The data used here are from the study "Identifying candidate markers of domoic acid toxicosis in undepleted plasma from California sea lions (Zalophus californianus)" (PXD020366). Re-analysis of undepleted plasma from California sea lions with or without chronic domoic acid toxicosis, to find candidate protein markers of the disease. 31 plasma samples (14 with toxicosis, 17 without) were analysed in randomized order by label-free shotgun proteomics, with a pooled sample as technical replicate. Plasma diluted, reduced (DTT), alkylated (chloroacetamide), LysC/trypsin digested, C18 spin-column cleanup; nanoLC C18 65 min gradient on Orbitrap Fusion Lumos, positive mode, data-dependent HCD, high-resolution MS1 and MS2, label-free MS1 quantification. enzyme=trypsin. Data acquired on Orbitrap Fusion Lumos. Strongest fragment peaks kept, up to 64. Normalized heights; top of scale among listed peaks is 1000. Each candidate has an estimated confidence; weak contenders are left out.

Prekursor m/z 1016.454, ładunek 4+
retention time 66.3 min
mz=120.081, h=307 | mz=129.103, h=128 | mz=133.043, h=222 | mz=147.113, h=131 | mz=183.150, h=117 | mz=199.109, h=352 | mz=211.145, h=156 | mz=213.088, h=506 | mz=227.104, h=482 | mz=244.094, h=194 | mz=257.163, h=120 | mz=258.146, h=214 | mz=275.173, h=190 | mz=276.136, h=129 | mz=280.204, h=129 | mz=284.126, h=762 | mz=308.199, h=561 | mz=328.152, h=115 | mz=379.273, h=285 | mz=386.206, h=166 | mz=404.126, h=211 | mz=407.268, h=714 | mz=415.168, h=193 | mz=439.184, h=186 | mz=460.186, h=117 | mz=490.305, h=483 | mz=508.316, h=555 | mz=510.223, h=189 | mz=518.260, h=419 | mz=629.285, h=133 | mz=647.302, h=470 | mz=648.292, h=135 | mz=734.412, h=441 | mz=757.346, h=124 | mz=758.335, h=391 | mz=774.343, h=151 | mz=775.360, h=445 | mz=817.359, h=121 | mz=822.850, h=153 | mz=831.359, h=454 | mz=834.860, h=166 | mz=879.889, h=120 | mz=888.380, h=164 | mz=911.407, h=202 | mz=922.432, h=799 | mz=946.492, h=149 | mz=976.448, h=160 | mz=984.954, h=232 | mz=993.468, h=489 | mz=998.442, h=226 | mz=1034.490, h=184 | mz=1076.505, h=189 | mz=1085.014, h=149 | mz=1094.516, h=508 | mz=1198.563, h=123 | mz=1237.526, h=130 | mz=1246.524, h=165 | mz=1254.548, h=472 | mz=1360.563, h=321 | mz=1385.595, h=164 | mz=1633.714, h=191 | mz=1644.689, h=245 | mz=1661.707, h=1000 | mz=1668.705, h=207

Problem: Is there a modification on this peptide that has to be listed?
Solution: Yes, this peptide carries carbamidomethylation on C3 and carbamidomethylation on C26.

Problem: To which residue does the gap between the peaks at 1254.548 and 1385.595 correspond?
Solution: For a gap of 131.047, the match is methionine (M), with residue mass 131.040.

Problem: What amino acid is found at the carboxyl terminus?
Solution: It is lysine (K).

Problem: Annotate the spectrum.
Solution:
| m/z | ion |
|---|---|
| 147.113 | y1 |
| 275.173 | y2 |
| 518.260 | y4 |
| 647.302 | y5 |
| 775.360 | y6 |
| 922.432 | y7 |
| 993.468 | y8 |
| 1094.516 | y9 |
| 1254.548 | y10 |
| 1385.595 | y11 |
| 1668.705 | y14 |
| 834.860 | y14++ |
| 244.094 | b2 |
| 404.126 | b3 |
| 888.380 | b7 |
| 1246.524 | b10 |
| 1360.563 | b11 |
| 1661.707 | b14 |
| 831.359 | b14++ |
| 879.889 | b15++ |
| 984.954 | b17++ |
| 1034.490 | b18++ |
| 1085.014 | b19++ |
| 129.103 | y1-H2O |
| 257.163 | y2-H2O |
| 258.146 | y2-NH3 |
| 386.206 | y3-H2O |
| 757.346 | y6-H2O |
| 758.335 | y6-NH3 |
| 976.448 | y8-NH3 |
| 1076.505 | y9-H2O |
| 1237.526 | y10-NH3 |
| 1644.689 | b14-NH3 |
| 822.850 | b14-NH3++ |
| 1633.714 | a14 |
| 183.150 | int. PL-CO |
| 199.109 | int. TP |
| 211.145 | int. PL |
| 213.088 | int. PD |
| 227.104 | int. PE |
| 276.136 | int. FQ |
| 284.126 | int. PDA |
| 308.199 | int. PPL |
| 328.152 | int. TPE |
| 407.268 | int. PPLV |
| 415.168 | int. PDAM |
| 439.184 | int. PEPD |
| 508.316 | int. PPLVT |
| 510.223 | int. PEPDA |
| 120.081 | immonium F |
| 133.043 | immonium C(cam) |

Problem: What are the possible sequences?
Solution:
1) NEC(cam)FLSHKDDNPGFPPLVTPEPDAMC(cam)TAFQENEQK	0.99

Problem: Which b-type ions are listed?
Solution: b2, b3, b7, b10, b11, b14, b15, b17, b18 and b19.

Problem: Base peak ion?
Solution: For m/z 1661.707, the assignment is b14: the first 14 residues (NECFLSHKDDNPGF), charge 1+.